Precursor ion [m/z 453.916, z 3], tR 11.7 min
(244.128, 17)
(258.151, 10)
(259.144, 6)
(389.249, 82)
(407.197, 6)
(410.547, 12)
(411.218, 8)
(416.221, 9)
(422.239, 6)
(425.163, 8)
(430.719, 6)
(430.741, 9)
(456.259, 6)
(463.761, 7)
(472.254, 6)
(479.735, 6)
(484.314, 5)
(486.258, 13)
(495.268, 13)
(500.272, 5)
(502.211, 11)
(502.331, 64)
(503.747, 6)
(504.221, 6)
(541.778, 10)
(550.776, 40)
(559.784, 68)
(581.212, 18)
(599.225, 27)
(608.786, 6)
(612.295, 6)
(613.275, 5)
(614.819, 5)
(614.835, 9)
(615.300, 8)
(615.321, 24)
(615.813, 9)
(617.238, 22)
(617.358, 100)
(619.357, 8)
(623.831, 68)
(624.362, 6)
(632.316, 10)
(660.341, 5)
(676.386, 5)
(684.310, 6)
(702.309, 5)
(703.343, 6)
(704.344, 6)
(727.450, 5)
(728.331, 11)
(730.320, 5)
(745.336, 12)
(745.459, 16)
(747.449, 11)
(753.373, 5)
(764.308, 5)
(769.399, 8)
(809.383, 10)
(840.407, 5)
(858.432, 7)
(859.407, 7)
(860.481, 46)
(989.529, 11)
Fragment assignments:
* 389.249 = y3
* 502.331 = y4
* 617.358 = y5
* 745.459 = y6
* 860.481 = y7
* 430.741 = y7(2+)
* 989.529 = y8
* 495.268 = y8(2+)
* 559.784 = y9(2+)
* 623.831 = y10(2+)
* 500.272 = b4
* 615.300 = b5
* 858.432 = b7
* 486.258 = b8(2+)
* 258.151 = y2-H2O
* 259.144 = y2-NH3
* 727.450 = y6-H2O
* 422.239 = y7-NH3(2+)
* 550.776 = y9-H2O(2+)
* 614.835 = y10-H2O(2+)
* 615.321 = y10-NH3(2+)
* 840.407 = b7-H2O
* 244.128 = internal-DK
* 502.211 = internal-KEED
ID: LKEEDKDIITR
P(correct): 99%
Alternative assignments: -
Mods: none
Elemental formula: C58H102N16O21
Share of listed intensity explained: 66%
Bond coverage: 8 of 10
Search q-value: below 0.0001
Protein match: LisH domain-containing protein ARMC9 (ARMC9, Q7Z3E5)
Species: Homo sapiens
Residues whose order the peaks leave open: I9-R11

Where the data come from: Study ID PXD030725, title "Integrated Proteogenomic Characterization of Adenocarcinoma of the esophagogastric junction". The sample material stems from Homo sapiens. The sample: material: esophagogastric junction tissue. Protease for the digest: trypsin. The spectra were recorded on autoflex.